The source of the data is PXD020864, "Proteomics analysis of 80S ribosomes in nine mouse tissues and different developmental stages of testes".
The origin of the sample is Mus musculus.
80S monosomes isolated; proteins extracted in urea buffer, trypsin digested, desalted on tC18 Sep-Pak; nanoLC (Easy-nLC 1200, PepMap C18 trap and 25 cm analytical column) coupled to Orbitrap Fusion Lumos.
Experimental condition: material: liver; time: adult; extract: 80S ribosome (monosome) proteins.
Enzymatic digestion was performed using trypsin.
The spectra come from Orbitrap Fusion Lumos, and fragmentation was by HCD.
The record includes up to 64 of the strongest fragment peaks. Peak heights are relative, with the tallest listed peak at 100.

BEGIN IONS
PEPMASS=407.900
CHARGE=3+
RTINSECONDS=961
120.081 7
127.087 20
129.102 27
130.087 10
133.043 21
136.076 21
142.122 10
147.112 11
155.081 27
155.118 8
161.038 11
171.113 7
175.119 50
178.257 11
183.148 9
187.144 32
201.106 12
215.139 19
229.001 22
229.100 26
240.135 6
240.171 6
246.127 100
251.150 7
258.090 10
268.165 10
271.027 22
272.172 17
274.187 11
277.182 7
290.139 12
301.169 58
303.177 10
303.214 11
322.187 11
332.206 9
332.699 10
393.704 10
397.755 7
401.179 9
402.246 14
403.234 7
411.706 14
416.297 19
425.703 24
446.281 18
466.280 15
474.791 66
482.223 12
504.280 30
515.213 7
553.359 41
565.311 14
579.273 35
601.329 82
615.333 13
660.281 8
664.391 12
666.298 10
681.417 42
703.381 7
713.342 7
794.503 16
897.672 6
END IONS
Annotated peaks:
133.043,a1
175.119,y1
246.127,a2
268.165,int(IGP)
277.182,y4 2+
303.214,y2
332.699,y5-NH3 2+
397.755,y6 2+
416.297,y3
446.281,y7 2+
466.280,y8-NH3 2+
474.791,y8 2+
553.359,y4
664.391,y5-NH3
681.417,y5
794.503,y6
Proposed peptides:
1. C(+57.02)IGPIQHLKR [99%]
Chemical formula: C53H92N18O13S; Calculated monoisotopic mass: 1220.6812 Da; Bond coverage: 8 of 9; From protein: ATP-binding cassette sub-family A member 6 (Abca6, Q8K441); Taxon: Mus musculus